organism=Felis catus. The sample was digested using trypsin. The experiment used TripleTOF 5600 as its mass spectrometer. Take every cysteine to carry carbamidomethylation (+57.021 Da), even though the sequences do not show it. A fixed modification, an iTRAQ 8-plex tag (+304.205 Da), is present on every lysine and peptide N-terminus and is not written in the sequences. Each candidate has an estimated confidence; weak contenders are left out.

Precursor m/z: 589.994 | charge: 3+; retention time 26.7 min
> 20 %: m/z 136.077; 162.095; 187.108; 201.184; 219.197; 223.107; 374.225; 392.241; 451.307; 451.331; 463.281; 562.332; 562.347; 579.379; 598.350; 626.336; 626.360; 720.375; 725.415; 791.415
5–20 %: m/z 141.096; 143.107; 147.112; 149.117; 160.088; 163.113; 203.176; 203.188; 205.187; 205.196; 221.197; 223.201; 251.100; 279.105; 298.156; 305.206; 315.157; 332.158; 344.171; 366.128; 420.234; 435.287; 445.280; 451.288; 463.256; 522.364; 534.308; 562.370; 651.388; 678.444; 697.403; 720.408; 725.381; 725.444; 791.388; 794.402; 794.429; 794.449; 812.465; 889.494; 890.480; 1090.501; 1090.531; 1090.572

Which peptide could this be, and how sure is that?
SAYVSYDVQK
Conf.: 99%

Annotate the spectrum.
- immonium Y, 136.077
- int. SYD, 366.128
- b1, 392.241
- a2, 435.287
- b2-H2O, 445.280
- b2, 463.281
- y2-NH3, 562.347
- y2, 579.379
- a3, 598.350
- b3, 626.336
- y3, 678.444
- b4, 725.415
- b5-H2O, 794.429
- b7, 1090.531

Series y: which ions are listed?
y2 and y3.

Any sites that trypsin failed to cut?
None present.

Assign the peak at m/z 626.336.
Identity of m/z 626.336: b3 - the first 3 residues (SAY), charge 1+.